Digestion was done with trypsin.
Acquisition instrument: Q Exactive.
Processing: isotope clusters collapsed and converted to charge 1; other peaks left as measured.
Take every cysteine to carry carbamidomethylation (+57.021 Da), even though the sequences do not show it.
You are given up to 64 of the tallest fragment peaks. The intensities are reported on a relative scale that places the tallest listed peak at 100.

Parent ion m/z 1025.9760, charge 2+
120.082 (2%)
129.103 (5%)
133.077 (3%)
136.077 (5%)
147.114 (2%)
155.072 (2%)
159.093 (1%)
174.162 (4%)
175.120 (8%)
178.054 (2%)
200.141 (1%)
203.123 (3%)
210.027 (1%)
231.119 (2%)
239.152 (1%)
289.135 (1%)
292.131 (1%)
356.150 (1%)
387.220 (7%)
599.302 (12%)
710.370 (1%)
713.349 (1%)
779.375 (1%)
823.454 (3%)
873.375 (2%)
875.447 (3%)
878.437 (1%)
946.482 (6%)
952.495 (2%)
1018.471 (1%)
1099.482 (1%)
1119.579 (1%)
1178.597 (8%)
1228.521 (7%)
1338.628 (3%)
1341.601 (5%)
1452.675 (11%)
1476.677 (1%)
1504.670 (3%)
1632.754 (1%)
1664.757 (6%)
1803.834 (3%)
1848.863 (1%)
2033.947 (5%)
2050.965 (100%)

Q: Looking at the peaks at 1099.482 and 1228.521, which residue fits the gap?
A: The observed gap, 129.039, agrees with the residue mass of glutamate (E), 129.043.

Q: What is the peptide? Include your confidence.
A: MVRPDNCPEELYQLMR (firm)

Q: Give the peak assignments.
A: 136.08 immonium Y, 175.12 y1, 203.12 a2, 231.12 b2, 289.14 y2-NH3, 356.15 internal PEE, 387.22 b3, 599.30 b5, 710.37 y5, 713.35 b6, 823.45 y6, 873.38 b7, 952.50 y7, 1099.48 b9, 1178.60 y9, 1228.52 b10, 1338.63 y10, 1341.60 b11, 1452.68 y11, 1476.68 a12, 1504.67 b12, 1664.76 y13, 1803.83 y14-NH3, 2050.97 precursor

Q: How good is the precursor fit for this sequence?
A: Computed m/z 1025.9790, giving -2.9 ppm error.